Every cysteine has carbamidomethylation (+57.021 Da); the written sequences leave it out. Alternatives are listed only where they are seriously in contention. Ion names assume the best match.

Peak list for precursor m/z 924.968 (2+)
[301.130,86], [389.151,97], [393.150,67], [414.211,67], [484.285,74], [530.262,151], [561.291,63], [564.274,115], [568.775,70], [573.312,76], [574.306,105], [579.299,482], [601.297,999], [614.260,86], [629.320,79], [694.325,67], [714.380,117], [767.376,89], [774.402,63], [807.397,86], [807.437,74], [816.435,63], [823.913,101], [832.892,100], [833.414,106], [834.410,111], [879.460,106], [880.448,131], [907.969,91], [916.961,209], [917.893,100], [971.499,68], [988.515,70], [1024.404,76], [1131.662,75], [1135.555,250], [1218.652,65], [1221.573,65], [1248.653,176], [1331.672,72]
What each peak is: y5-H2O = 561.291 | y5 = 579.299 | b6 = 601.297 | y6 = 694.325 | b7 = 714.380 | y14(2+) = 767.376 | y7 = 807.397 | y15-H2O(2+) = 823.913 | y15(2+) = 832.892 | y16-H2O(2+) = 880.448 | b9 = 971.499 | y10 = 1135.555 | y11 = 1248.653
Sequence: ALMGEVIEQALN(deam)ETTTK (confidence 80%); alternatively something unlisted (confidence 20%)

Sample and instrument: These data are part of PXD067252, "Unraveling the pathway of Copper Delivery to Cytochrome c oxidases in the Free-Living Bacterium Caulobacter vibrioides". Sample from Caulobacter vibrioides NA1000. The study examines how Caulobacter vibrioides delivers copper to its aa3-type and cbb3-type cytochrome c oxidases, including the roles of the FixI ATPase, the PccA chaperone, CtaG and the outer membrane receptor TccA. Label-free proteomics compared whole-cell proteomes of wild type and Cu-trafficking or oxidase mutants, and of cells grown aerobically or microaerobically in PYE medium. Sample conditions: strain: NA1000; material: whole cells. Proteolytic enzyme: trypsin. Acquisition instrument: timsTOF Pro.